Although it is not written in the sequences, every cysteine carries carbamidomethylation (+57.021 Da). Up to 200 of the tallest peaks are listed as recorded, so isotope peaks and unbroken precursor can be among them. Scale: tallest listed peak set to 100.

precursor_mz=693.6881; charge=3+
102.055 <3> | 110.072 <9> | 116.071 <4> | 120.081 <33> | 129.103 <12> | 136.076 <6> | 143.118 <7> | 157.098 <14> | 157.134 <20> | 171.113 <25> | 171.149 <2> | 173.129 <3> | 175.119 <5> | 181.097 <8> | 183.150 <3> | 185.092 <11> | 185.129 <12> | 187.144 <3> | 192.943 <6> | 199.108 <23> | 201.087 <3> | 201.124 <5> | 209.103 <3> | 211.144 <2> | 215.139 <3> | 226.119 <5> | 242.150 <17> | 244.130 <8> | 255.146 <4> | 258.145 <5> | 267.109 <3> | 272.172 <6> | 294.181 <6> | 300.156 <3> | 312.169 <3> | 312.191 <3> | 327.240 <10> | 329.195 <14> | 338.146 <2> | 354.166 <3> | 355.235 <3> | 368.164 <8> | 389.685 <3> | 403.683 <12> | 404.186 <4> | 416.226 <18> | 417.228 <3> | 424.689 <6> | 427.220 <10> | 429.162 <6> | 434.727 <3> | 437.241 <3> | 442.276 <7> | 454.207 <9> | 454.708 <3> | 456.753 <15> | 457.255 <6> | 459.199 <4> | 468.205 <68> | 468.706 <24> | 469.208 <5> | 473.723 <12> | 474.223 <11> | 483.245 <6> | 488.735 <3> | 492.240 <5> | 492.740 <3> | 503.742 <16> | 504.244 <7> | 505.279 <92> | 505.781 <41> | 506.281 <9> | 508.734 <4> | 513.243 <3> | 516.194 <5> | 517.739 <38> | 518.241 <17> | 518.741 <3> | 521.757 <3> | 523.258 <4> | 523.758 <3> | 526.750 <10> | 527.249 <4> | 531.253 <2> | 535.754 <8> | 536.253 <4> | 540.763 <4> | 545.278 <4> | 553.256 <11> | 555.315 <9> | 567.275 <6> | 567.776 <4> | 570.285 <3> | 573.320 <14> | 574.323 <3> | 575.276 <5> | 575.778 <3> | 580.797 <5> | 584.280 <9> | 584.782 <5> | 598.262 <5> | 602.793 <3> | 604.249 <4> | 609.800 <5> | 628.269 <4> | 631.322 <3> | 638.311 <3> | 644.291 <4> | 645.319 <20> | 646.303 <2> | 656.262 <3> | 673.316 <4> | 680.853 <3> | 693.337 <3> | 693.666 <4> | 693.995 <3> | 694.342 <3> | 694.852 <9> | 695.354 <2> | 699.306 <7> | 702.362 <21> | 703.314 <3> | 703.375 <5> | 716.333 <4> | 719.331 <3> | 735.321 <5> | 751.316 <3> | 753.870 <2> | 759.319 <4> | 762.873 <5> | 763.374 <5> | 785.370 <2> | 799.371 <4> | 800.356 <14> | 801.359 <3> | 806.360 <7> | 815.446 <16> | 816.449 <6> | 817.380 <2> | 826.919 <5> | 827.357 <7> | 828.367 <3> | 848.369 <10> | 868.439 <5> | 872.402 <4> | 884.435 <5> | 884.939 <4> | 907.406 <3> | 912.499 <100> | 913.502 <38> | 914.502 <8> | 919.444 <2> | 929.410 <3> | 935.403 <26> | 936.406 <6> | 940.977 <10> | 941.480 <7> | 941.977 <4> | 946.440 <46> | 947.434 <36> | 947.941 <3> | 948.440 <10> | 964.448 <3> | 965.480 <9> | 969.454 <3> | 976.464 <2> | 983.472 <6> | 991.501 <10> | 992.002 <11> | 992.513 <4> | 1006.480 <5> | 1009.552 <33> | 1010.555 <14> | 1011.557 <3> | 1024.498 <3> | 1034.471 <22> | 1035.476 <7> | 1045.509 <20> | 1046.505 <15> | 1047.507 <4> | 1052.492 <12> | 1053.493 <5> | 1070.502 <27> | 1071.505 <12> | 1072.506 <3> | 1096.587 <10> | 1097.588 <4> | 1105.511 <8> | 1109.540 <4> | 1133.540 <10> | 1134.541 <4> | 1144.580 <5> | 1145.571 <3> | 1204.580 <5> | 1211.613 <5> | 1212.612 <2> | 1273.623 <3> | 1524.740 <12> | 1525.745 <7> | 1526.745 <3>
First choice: PTIDKPSEDSPPLEMLGPR 99%
Mods: none
Share of listed intensity explained: 47%
Backbone bonds with an ion: 16 of 18
Source protein: Inter-alpha-trypsin inhibitor heavy chain H1 (ITIH1, P19827)
Observed mass: 2078.042 Da
Residues whose order the peaks leave open: P6-E8
Assignments: 175.119 y1 +R, 272.172 y2 +P, 329.195 y3 +G, 442.276 y4 +L, 573.320 y5 +M, 702.362 y6 +E, 815.446 y7 +L, 912.499 y8 +P, 456.753 y8++, 1009.552 y9 +P, 505.279 y9++, 1096.587 y10 +S, 1211.613 y11 +D, 1524.740 y14 +PSE, 762.873 y14++, 826.919 y15++ +K, 884.435 y16++ +D, 940.977 y17++ +I, 991.501 y18++ +T, 199.108 b2 +PT, 312.191 b3 +I, 427.220 b4 +D, 555.315 b5 +K, 868.439 b8 +PSE, 434.727 b8++, 983.472 b9 +D, 492.240 b9++, 1070.502 b10 +S, 535.754 b10++, 584.280 b11++ +P, 753.870 b14++ +PLE, 255.146 y2-NH3, 312.169 y3-NH3, 181.097 b2-H2O, 294.181 b3-H2O, 1052.492 b10-H2O, 526.750 b10-H2O++, 575.276 b11-H2O++, 171.113 a2, 157.098 PS-CO internal, 183.150 PL-CO internal, 185.092 PS internal, 187.144 TI-CO internal, 211.144 PL internal, 215.139 TI internal, 244.130 DK internal, 429.162 PSED internal, 437.241 PPLE internal, 516.194 PSEDS internal, 102.055 imm. E, 457.255 y8++ 13C, 492.740 b9++ 13C, 505.781 y9++ 13C, 506.281 y9++ 13C2, 527.249 b10-H2O++ 13C, 536.253 b10++ 13C, 574.323 y5 13C, 575.778 b11-H2O++ 13C, 584.782 b11++ 13C, 763.374 y14++ 13C, 816.449 y7 13C, 884.939 y16++ 13C, 913.502 y8 13C, 914.502 y8 13C2, 941.480 y17++ 13C, 941.977 y17++ 13C2, 992.002 y18++ 13C, 1010.555 y9 13C, 1011.557 y9 13C2, 1053.493 b10-H2O 13C, 1071.505 b10 13C, 1072.506 b10 13C2, 1097.588 y10 13C, 1212.612 y11 13C, 1525.745 y14 13C, 1526.745 y14 13C2

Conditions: Sample organism: Homo sapiens. Proteins were cut into peptides with trypsin. Fragmentation type: HCD.